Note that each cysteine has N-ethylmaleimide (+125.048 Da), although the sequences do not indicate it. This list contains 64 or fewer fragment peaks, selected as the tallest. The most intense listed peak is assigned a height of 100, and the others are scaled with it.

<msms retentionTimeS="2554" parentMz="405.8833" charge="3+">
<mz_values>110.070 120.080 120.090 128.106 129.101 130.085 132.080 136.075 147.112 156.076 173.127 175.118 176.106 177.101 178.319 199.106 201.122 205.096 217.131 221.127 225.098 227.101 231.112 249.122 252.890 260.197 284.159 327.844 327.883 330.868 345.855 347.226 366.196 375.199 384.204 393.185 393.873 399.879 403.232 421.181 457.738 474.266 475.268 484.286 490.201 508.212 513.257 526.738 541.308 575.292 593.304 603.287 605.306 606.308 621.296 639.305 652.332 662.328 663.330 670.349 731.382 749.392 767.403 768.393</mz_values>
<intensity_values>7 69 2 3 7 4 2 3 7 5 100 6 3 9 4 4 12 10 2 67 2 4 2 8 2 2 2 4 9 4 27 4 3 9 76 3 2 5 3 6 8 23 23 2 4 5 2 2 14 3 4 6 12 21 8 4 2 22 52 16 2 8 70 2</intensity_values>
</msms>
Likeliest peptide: SLTFPEGHSIK - 50% or SLTFPEGHSLK - 50%
Mass alone cannot separate the I and L versions.
Observed mass: 1214.628 Da
Ions assigned (first sequence):
147.112 y1
260.197 y2
347.226 y3
484.286 y4
541.308 y5
670.349 y6
767.403 y7
384.204 y7 2+
457.738 y8 2+
201.122 b2
129.101 y1-H2O
130.085 y1-NH3
652.332 y6-H2O
749.392 y7-H2O
375.199 y7-H2O 2+
284.159 b3-H2O
173.127 a2
399.879 parent-H2O 3+
199.106 PE-CO internal
221.127 TF-CO internal
225.098 HS internal
227.101 PE internal
231.112 TF-H2O internal
249.122 TF internal
421.181 PEGH internal
508.212 PEGHS internal
621.296 PEGHSI internal
110.070 H immonium
120.080 F immonium

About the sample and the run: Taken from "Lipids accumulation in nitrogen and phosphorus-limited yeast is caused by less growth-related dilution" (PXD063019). Species listed for the study: Yarrowia lipolytica and Rhodotorula toruloides. Proteolytic enzyme: trypsin. Fragmentation mode: HCD.